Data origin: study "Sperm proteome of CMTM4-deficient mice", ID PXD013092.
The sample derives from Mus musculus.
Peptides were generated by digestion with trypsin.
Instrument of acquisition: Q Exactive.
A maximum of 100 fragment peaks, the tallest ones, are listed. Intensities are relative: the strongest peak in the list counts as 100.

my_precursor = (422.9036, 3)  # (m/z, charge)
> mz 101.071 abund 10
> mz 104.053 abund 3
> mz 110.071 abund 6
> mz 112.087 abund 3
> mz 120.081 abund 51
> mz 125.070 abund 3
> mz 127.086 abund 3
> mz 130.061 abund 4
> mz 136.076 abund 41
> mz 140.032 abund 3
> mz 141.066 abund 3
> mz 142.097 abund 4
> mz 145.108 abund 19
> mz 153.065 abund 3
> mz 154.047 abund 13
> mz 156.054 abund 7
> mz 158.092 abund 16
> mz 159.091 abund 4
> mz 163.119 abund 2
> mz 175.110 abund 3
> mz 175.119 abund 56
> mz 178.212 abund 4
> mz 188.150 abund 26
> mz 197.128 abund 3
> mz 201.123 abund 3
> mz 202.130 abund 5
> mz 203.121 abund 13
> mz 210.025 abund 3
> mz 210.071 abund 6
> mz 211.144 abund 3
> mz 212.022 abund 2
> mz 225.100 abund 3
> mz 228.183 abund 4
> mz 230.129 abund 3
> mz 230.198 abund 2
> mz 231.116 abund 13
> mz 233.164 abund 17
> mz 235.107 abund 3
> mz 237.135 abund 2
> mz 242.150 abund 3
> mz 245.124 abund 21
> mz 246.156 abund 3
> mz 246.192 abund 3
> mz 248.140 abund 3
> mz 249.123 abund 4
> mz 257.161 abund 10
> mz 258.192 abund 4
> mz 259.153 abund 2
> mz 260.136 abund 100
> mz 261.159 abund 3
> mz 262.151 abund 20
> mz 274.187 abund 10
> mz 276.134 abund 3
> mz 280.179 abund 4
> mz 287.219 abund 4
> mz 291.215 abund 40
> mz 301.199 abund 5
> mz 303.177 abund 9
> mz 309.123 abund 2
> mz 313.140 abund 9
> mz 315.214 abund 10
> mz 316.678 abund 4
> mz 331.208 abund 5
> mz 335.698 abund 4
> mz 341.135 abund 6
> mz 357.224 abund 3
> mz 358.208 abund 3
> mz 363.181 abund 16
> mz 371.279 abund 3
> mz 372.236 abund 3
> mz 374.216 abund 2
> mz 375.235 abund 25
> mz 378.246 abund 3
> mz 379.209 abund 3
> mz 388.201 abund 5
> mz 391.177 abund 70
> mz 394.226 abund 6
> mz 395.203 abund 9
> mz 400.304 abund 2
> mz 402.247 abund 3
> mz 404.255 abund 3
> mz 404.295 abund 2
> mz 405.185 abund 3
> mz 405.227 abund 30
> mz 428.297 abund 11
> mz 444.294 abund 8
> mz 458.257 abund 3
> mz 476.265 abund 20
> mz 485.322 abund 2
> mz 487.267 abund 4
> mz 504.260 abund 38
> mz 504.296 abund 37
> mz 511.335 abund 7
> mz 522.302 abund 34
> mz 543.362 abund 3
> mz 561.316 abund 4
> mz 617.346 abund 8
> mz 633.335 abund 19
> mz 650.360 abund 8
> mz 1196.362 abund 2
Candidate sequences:
#1 (+144.10)-DMILQFISR (secure, 99%)
Precursor error: -2.7 ppm; Share of listed intensity explained: 58%; Taxon: Mus musculus
Fragment matches: [(101.07, "Q immonium"), (104.05, "M immonium"), (112.09, "R-NH3 immonium"), (120.08, "F immonium"), (145.11, "tag ion"), (158.09, "y(1)-NH3+"), (175.12, "y(1)+"), (201.12, "int(IS)"), (233.16, "int(FI-CO)"), (242.15, "int(LQ)"), (245.12, "y(2)-NH3+"), (248.14, "int(QF-CO)"), (260.14, "b(1)+"), (261.16, "int(FI)"), (262.15, "y(2)+"), (276.13, "int(QF)"), (316.68, "y(5)-H2O++"), (357.22, "y(3)-H2O+"), (358.21, "y(3)-NH3+"), (363.18, "a(2)+"), (375.24, "y(3)+"), (391.18, "b(2)+"), (476.27, "a(3)+"), (504.26, "b(3)+"), (504.30, "y(4)-H2O+"), (522.30, "y(4)+"), (617.35, "b(4)+"), (633.34, "y(5)-NH3+"), (650.36, "y(5)+")]